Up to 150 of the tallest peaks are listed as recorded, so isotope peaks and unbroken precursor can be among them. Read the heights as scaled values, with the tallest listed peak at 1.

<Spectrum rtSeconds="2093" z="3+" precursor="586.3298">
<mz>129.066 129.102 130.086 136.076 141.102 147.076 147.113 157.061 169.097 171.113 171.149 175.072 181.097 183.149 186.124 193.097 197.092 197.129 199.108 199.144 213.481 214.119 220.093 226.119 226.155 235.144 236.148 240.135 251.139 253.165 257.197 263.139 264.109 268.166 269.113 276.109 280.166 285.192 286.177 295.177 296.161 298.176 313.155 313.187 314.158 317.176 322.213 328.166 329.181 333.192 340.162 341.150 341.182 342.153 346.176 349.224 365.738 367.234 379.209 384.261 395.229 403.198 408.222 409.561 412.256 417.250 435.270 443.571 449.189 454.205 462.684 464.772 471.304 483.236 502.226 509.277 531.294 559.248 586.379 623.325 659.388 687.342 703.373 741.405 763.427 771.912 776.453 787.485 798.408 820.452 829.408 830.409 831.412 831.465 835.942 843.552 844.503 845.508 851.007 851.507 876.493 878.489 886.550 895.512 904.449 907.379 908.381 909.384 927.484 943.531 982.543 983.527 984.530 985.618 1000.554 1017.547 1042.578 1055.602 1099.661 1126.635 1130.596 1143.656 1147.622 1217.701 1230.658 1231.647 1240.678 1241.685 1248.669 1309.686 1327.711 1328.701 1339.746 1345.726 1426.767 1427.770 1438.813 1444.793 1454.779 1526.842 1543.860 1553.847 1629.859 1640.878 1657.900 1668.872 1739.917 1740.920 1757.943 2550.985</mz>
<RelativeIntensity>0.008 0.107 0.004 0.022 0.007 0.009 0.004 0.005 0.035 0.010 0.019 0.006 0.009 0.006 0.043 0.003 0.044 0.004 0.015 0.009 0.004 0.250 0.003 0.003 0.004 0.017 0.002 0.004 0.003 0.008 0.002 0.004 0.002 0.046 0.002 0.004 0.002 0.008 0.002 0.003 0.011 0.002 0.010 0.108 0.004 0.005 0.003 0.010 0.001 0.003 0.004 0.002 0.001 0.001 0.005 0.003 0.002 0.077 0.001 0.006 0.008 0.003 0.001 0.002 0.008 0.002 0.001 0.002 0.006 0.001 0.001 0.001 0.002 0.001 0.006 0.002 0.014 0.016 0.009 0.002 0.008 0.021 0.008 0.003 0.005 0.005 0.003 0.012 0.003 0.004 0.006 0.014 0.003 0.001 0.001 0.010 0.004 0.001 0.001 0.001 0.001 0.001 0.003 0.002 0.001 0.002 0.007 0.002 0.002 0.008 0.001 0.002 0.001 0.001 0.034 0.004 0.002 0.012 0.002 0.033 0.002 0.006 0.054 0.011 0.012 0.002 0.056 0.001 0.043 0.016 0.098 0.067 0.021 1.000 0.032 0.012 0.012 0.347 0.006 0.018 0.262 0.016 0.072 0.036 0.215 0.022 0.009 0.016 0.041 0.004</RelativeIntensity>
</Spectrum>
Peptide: VNVVPTFGKKKGPNANS
Reliability: confident, 99%
Modifications: none | Formula: C78H129N23O23 | Precursor mass error: +2.5 ppm | Protein: Ubiquitin-like FUBI-ribosomal protein eS30 fusion protein (FAU, P62861) | Residues: 117-133 | Neutral mass: 1755.968 Da
Marked peaks:
220.093: y2 +NS
502.226: y5 +PNA
559.248: y6 +G
687.342: y7 +K
408.222: y8^2+ +K
943.531: y9 +K
1000.554: y10 +G
1147.622: y11 +F
1248.669: y12 +T
1345.726: y13 +P
1444.793: y14 +V
1543.860: y15 +V
1657.900: y16 +N
214.119: b2 +VN
313.187: b3 +V
412.256: b4 +V
798.408: y8-17
982.543: y10-18
983.527: y10-17
1130.596: y11-17
1230.658: y12-18
1327.711: y13-18
1526.842: y15-17
763.427: y15-18^2+
1640.878: y16-17
820.452: y16-18^2+
197.092: b2-17
295.177: b3-18
296.161: b3-17
395.229: b4-17
186.124: a2
285.192: a3
384.261: a4
171.113: internal PT-28
171.149: internal VV-28
181.097: internal PT-18
197.129: internal VP
199.108: internal PT
199.144: internal VV
257.197: internal KK
280.166: internal VPT-18
298.176: internal VPT
328.166: internal PTF-18
333.192: internal FGK
340.162: internal GPNA
346.176: internal PTF
403.198: internal PTFG
531.294: internal PTFGK
659.388: internal PTFGKK
984.530: y10-17 isotope

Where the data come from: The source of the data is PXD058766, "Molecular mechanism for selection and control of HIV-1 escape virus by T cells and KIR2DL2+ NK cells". Species in the dataset: Homo sapiens and Human immunodeficiency virus 1. The sample: strain: CD4.221-C*12:02; material: B lymphoblastoid cells; treatment: HIV-1 NL4-3 PolV472A infection; genotype: virus Pol V472A mutant; time: 3 days post infection; extract: HLA class I peptides (W6/32 immunoprecipitation); fraction: even fraction pool. No protease digestion was performed before the peptides were measured. Tandem mass spectra were obtained on Q Exactive HF.